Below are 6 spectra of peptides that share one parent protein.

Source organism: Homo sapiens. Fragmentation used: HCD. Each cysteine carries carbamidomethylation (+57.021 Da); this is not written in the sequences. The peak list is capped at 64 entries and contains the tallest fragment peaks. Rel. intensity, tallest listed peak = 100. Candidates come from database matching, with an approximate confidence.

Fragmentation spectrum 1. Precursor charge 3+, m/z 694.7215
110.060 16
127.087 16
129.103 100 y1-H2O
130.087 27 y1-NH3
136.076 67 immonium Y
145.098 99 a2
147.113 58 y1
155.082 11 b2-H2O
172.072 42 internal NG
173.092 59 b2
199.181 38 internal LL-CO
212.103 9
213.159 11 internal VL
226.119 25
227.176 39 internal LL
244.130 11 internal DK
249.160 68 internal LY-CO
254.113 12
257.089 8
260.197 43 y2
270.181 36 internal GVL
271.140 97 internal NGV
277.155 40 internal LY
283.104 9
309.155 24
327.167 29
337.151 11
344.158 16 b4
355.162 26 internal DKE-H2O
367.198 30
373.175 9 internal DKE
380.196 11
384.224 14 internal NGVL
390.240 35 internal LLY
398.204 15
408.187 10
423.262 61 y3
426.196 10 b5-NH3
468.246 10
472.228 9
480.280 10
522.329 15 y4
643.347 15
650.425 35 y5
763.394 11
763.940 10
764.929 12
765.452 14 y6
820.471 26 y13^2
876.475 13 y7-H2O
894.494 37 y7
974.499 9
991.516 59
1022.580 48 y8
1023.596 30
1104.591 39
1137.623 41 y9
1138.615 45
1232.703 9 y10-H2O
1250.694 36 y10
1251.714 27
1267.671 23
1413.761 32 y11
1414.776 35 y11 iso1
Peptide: ATNGVLLYLDKEDKVYLK (almost certain)

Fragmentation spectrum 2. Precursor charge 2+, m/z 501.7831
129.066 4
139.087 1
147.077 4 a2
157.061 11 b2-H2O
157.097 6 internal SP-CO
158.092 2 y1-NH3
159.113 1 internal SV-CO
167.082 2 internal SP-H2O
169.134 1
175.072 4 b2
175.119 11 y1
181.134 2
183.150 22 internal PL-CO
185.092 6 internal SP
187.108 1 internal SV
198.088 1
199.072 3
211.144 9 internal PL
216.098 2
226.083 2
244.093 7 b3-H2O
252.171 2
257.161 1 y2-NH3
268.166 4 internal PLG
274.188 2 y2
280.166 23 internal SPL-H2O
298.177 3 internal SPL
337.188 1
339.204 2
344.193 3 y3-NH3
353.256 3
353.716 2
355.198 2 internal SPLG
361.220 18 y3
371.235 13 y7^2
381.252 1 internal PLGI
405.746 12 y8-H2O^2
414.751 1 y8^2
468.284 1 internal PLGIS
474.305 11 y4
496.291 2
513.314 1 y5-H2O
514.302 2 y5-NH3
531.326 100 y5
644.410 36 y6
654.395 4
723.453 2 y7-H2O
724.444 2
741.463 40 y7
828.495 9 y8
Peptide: SSSPLGISVR (almost certain)

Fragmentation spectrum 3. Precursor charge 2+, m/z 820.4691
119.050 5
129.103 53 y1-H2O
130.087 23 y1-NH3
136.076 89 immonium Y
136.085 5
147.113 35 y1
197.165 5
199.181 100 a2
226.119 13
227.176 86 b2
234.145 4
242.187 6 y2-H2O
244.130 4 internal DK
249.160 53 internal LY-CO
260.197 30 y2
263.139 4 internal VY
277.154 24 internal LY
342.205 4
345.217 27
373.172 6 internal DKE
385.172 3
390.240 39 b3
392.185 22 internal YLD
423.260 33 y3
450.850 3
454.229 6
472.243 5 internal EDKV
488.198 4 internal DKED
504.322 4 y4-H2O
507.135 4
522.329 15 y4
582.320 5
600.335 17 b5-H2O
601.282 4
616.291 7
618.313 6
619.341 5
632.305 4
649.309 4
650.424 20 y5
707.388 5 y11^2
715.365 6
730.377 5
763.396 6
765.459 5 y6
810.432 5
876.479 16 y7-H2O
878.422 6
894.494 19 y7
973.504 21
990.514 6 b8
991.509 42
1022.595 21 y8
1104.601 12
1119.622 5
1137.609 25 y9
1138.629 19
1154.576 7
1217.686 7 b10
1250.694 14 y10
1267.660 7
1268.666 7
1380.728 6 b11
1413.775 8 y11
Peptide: LLYLDKEDKVYLK (almost certain)

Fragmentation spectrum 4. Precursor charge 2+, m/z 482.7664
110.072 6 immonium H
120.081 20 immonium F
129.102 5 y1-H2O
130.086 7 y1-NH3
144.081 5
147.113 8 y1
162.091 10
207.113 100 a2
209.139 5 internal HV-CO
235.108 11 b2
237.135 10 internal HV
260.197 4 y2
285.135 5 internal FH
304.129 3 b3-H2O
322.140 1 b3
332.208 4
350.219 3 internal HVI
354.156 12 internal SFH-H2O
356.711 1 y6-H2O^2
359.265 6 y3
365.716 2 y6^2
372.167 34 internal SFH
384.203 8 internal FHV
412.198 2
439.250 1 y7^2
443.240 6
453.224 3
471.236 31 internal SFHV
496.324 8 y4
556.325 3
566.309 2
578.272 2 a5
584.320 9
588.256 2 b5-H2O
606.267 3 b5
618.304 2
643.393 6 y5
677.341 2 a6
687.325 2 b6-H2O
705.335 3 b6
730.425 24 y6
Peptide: SFSFHVIK (almost certain)

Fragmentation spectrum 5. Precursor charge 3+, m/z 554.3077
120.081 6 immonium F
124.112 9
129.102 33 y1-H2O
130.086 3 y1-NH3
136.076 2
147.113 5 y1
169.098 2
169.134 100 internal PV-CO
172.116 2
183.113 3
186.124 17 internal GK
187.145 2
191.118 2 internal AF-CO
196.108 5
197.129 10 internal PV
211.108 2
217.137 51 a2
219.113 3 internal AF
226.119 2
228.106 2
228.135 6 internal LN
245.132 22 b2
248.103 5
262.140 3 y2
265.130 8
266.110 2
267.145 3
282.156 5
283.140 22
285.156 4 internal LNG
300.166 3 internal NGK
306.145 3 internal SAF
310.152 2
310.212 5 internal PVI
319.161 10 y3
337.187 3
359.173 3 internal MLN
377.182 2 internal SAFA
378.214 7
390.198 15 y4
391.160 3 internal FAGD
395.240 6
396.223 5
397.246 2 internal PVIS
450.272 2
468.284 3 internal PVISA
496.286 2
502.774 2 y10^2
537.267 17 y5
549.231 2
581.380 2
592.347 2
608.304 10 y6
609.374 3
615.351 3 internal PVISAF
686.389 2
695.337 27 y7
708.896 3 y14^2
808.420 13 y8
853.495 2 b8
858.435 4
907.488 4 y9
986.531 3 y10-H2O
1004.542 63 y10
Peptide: LMLNGKPVISAFAGDK (almost certain)

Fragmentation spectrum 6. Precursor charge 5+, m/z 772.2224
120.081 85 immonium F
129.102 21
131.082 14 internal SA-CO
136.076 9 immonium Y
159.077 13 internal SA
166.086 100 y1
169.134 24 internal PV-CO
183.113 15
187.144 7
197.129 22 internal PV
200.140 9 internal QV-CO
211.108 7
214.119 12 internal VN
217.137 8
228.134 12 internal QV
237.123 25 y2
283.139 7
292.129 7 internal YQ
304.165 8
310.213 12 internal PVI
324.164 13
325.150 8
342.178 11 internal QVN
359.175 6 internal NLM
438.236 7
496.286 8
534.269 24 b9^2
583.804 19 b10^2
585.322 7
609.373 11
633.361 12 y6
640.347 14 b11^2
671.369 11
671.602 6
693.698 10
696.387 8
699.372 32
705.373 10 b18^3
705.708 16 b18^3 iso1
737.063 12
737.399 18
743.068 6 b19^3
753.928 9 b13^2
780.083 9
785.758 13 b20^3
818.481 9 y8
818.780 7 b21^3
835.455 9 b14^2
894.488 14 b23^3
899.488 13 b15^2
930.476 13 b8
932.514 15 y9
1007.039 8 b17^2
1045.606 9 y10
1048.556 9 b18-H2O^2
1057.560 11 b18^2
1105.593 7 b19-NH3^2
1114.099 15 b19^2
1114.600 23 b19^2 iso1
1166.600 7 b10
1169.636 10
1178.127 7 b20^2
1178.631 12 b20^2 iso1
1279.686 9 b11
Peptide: KGIYSFSFHVIKVYQSQTIQVNLMLNGKPVISAF (almost certain)

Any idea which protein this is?
Cerebellin-4 (CBLN4, Q9NTU7).

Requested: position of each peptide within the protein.
SSSPLGISVR (56-65), KGIYSFSFHVIKVYQSQTIQVNLMLNGKPVISAF (117-150), SFSFHVIK (121-128), LMLNGKPVISAFAGDK (139-154), ATNGVLLYLDKEDKVYLK (161-178), LLYLDKEDKVYLK (166-178).

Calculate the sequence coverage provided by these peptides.
Coverage = 66/201 residues = 33%.